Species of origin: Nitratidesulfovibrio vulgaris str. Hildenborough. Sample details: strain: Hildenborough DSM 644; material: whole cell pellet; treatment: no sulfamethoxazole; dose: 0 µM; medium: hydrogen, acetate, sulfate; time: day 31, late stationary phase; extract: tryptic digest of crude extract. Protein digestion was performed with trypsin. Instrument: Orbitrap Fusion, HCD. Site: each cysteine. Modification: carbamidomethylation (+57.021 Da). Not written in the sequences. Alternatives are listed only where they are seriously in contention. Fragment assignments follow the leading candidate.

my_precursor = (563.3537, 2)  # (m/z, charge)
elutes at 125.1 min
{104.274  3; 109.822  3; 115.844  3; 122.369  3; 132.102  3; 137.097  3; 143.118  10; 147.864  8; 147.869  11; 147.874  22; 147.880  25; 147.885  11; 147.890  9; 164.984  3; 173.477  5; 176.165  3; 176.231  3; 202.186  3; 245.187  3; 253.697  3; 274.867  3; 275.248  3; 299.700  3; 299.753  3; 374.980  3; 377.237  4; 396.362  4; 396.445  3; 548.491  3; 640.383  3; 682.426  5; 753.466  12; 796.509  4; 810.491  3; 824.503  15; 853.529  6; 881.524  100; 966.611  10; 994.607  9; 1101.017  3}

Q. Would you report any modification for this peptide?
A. No reportable modification.

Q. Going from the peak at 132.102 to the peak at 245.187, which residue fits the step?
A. The gap comes to 113.085. The residue that fits is leucine or isoleucine (L/I), residue mass 113.084.

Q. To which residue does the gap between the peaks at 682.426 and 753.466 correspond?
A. gap=71.040; residue=alanine (A); residue mass=71.037

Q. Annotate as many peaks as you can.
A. {"132.102": "y1+ +L", "245.187": "y2+ +I", "682.426": "b6+", "753.466": "b7+ +A", "377.237": "b7++", "824.503": "b8+ +A", "881.524": "b9+ +G", "994.607": "b10+ +I", "796.509": "a8+", "853.529": "a9+", "966.611": "a10+"}

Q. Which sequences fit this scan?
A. LRDILAAAGIL (very strong, 99%)

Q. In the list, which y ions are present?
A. y1 and y2.

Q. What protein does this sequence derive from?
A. 4-hydroxy-tetrahydrodipicolinate synthase (dapA, Q72AX2), residues 282 to 292.